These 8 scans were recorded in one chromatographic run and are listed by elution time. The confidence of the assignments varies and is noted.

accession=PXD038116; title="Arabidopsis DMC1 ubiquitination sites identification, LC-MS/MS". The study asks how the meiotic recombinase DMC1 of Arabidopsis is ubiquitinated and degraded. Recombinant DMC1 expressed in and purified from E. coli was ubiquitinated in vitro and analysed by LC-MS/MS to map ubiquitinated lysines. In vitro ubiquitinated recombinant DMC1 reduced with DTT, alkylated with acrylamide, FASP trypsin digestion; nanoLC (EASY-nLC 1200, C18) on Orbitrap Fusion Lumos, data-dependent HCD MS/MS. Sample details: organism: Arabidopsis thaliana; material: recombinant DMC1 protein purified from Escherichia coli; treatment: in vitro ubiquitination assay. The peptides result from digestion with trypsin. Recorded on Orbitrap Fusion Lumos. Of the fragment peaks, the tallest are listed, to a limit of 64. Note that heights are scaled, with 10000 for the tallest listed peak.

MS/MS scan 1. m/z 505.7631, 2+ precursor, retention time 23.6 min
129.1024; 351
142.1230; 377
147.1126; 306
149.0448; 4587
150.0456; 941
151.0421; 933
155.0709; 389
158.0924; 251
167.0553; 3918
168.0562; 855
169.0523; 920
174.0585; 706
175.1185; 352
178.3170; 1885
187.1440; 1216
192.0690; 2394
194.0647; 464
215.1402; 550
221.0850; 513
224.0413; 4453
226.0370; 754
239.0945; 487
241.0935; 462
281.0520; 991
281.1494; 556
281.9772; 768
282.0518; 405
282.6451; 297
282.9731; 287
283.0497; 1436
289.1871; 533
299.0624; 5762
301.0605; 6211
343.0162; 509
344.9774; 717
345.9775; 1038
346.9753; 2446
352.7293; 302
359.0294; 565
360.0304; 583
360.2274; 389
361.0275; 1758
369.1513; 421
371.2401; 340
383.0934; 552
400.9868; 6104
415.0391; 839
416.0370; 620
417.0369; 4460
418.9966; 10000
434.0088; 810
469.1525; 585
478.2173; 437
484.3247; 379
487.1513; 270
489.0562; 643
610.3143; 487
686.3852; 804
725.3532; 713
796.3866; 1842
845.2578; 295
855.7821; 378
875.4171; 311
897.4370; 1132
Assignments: 796.39: y8, 187.14: a2, 897.44: y9, 725.35: y7, 215.14: b2, 289.19: y3, 610.31: y6, 360.23: y4, 129.10: y1-H2O, 147.11: y1
Interpretation: ITADSYAAAK
How sure: 90%
Intensity explained: 9%
Residues the ladder does not order: S5-Y6

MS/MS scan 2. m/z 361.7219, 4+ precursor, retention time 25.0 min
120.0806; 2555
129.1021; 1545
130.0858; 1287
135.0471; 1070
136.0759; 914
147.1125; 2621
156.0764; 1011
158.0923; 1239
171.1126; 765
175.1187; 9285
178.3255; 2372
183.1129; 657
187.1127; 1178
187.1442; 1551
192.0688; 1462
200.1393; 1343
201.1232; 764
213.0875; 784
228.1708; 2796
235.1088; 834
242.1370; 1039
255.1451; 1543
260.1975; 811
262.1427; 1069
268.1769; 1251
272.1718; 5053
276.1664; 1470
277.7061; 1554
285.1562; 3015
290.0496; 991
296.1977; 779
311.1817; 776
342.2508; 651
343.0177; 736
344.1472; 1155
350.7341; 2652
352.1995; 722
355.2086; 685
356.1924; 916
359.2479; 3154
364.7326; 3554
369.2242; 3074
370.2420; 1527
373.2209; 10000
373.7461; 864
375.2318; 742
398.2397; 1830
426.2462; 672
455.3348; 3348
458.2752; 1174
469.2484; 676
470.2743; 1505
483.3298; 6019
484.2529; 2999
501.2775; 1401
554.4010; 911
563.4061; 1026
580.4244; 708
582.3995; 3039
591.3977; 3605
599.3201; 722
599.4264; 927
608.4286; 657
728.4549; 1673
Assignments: 175.12: y1, 272.17: y2, 591.40: b5-NH3, 364.73: b6-NH3 2+, 369.22: y3, 728.45: b6-NH3, 255.15: y2-NH3, 470.27: y4, 268.18: b2-NH3, 158.09: y1-NH3, 296.20: b5-NH3 2+, 352.20: y3-NH3, 599.32: y5, 608.43: b5
Interpretation: KRPLLHVETPPR via the M+1 peak
How sure: 99%
Intensity explained: 29%
Residues the ladder does not order: K1-L5, H6-V7

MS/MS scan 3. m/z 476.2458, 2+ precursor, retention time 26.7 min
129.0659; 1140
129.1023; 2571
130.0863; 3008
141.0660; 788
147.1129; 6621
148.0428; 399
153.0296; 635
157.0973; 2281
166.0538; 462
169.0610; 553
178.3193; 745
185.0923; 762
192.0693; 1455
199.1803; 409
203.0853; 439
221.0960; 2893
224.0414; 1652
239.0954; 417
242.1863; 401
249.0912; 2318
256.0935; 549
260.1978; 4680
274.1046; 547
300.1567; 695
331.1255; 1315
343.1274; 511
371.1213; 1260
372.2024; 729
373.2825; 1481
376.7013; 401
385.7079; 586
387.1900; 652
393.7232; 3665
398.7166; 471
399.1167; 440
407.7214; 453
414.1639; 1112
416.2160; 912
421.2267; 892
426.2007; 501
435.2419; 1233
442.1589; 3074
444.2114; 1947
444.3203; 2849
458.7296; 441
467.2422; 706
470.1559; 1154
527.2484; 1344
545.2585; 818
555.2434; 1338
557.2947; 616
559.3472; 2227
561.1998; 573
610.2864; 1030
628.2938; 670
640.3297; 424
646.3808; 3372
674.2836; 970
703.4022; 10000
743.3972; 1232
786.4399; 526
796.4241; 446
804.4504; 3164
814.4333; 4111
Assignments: 703.40: y7, 147.11: y1, 260.20: y2, 393.72: y8-H2O 2+, 646.38: y6, 804.45: y8, 130.09: y1-NH3, 221.10: a2, 444.32: y4, 129.10: y1-H2O, 249.09: b2, 559.35: y5, 373.28: y3, 331.13: internal-GSDA, 674.28: b7-H2O, 185.09: b2-CH4SO, 467.24: prec-H2O 2+, 300.16: internal-DAL, 628.29: b7-CH4SO, 387.19: internal-SDAL, 561.20: b6-H2O, 256.09: internal-SDA-H2O, 274.10: internal-SDA, 786.44: y8-H2O, 242.19: y2-H2O
Interpretation: M(ox)TGSDALIK
How sure: 99%
Intensity explained: 60%
Residues the ladder does not order: none

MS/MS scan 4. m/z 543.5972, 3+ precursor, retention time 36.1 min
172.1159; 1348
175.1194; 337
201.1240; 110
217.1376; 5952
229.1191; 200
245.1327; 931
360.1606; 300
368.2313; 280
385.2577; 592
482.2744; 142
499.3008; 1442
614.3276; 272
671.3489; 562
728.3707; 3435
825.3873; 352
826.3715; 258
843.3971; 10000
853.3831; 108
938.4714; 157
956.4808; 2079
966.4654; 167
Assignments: 671.35: y6-H2O, 825.39: a7, 175.12: y1, 853.38: b7
Interpretation: M(ox)VERSSFSAETNVR
How sure: 25%
Next best: ENC(pam)IFLDNPHQAR via the M+1 peak (15%); something else (60%)
The fragments do not clearly separate these candidates.

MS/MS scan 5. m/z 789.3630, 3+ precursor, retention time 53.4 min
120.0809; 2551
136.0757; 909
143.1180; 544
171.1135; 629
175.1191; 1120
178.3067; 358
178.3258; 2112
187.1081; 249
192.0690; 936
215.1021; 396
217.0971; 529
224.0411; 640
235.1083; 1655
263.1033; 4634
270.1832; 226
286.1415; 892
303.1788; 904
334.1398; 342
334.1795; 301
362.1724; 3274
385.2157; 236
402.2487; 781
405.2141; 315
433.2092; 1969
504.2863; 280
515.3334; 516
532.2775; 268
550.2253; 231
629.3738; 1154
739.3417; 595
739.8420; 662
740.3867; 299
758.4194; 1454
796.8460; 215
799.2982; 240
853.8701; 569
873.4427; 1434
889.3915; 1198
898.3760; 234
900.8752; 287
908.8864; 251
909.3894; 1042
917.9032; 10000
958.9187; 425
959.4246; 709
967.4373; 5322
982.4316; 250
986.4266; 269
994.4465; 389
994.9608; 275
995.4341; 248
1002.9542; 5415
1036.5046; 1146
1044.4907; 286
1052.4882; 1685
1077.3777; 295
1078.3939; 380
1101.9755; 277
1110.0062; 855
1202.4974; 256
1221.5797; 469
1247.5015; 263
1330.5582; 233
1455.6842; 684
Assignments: 917.90: y16 2+, 1002.95: y18 2+, 967.44: y17 2+, 263.10: b2, 362.17: b3, 120.08: immonium F, 433.21: b4, 1052.49: y19 2+, 235.11: a2, 758.42: y6, 873.44: y7, 889.39: y15 2+, 629.37: y5, 1036.50: y8, 175.12: y1, 909.39: y16-NH3 2+, 136.08: immonium Y, 303.18: y2, 286.14: internal-DVA, 1110.01: y20 2+, 402.25: y3, 959.42: y17-NH3 2+ isotope, 1455.68: y12, 171.11: internal-VA, 853.87: y14 2+, 143.12: internal-VA-CO, 515.33: y4, 1221.58: y10, 958.92: y17-NH3 2+, 215.10: internal-DV, 994.45: y18-NH3 2+, 405.21: a4, 334.18: a3, 532.28: b5, 1202.50: b12, 908.89: y16-H2O 2+, 982.43: b10, 187.11: internal-DV-CO, 385.22: y3-NH3, 1330.56: b13, 270.18: internal-VAV, 796.85: y13 2+
Interpretation: FDVAVGANDAYGQYDENLVQR + a sodium ion in place of a proton (+21.982 Da) (site open)
How sure: 90%

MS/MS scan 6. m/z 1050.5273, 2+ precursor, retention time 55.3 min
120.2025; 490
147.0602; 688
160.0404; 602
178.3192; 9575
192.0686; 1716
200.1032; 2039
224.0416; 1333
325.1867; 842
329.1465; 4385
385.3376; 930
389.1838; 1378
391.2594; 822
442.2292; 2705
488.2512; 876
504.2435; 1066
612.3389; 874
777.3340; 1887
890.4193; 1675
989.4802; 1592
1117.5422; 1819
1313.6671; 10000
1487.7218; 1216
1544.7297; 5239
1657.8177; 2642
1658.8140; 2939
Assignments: 1313.67: y12, 1544.73: y14, 329.15: b3, 1658.81: y15 isotope, 442.23: b4, 1657.82: y15, 200.10: b2, 777.33: y7, 1117.54: y10, 890.42: y8, 989.48: y9, 1487.72: y13, 504.24: y4, 612.34: b6, 325.19: internal-PVQ
Interpretation: AQEILGC(pam)PVQVISGEEEAR via the M+1 peak
How sure: 99%
Intensity explained: 69%
Residues the ladder does not order: A1-Q2, P8-V9, S13-E15, E16-R19

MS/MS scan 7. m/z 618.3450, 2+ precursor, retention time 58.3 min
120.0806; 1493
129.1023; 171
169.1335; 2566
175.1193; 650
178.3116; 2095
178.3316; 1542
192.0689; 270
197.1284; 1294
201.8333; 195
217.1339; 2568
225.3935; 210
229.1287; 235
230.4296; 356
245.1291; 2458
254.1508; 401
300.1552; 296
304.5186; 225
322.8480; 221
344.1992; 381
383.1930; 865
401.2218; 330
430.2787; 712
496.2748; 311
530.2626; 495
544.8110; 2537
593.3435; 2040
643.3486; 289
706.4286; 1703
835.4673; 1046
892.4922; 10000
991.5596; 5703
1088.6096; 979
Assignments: 892.49: y8, 991.56: y9, 217.13: a2, 169.13: internal-PV-CO, 544.81: y10 2+, 245.13: b2, 593.34: y5, 706.43: y6, 120.08: immonium F, 197.13: internal-PV, 835.47: y7, 1088.61: y10, 383.19: internal-PVGE, 430.28: y4, 175.12: y1, 530.26: b5, 254.15: internal-PVG, 344.20: b3, 401.22: b4, 496.27: internal-PVGEI, 300.16: internal-GEI, 643.35: b6, 229.13: y2-NH3
Interpretation: FPVGEIYALAR
How sure: 99%
Intensity explained: 88%
Residues the ladder does not order: A8-A10

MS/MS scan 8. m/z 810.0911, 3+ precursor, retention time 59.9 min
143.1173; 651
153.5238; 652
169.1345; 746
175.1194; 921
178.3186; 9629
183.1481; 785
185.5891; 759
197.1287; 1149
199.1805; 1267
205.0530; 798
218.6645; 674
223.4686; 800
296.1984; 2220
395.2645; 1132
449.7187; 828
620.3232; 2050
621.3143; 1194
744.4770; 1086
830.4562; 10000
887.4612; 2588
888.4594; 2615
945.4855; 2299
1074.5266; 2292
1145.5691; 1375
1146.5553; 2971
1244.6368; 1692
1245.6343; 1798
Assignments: 830.46: y7, 888.46: b8 isotope, 887.46: b8, 945.49: y8, 1074.53: y9, 296.20: internal-PVV, 620.32: y5, 1245.63: y11 isotope, 1244.64: y11, 1145.57: y10, 199.18: a2, 197.13: internal-PV, 395.26: internal-PVVV, 175.12: y1, 169.13: internal-PV-CO
Interpretation: LLMEETGIPVVVAEDPLTC(pam)VAR via the M+2 peak
How sure: 90%
Intensity explained: 62%
Residues the ladder does not order: L1-I8, P9-V11, P16-L17, T18-A21